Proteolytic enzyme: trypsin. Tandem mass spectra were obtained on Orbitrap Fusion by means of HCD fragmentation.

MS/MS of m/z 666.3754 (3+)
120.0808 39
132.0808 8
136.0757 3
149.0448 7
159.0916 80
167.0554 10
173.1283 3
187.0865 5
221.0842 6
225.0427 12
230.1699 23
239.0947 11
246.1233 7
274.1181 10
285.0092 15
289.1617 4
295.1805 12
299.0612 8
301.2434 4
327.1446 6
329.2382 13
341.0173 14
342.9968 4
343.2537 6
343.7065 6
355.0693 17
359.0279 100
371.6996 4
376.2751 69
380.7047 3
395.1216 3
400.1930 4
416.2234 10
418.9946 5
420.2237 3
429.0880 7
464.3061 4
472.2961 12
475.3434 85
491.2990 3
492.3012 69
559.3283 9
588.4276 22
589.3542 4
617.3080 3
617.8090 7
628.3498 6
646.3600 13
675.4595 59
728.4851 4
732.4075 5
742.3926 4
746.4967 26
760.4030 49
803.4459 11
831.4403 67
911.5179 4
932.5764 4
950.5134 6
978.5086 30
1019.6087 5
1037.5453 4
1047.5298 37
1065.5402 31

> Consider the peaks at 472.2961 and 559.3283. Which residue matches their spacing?
Observed difference: 87.0322. Matching residue: serine (S). Residue mass: 87.0320.

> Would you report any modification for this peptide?
Yes. Present: a TMT 6/10/11-plex tag on the N-terminus and a TMT 6/10/11-plex tag on K14.

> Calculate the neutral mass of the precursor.
That works out to 1996.104 Da: (m/z − 1.00728) × 3.

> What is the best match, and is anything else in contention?
(tmt)-LESSNAFSWASLVK(tmt) (prob. 0.99)

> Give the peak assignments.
[(120.0808, "imm(F)"), (159.0916, "imm(W)"), (230.1699, "intact tag"), (246.1233, "int SW-CO"), (274.1181, "int SW"), (343.2537, "b1"), (376.2751, "y1"), (472.2961, "b2"), (475.3434, "y2"), (559.3283, "b3"), (588.4276, "y3"), (628.3498, "b4-H2O"), (646.3600, "b4"), (675.4595, "y4"), (728.4851, "y5-H2O"), (732.4075, "a5"), (742.3926, "b5-H2O"), (746.4967, "y5"), (760.4030, "b5"), (803.4459, "a6"), (831.4403, "b6"), (932.5764, "y6"), (950.5134, "a7"), (978.5086, "b7"), (1019.6087, "y7"), (1037.5453, "a8"), (1047.5298, "b8-H2O"), (1065.5402, "b8")]

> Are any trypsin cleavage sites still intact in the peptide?
None present.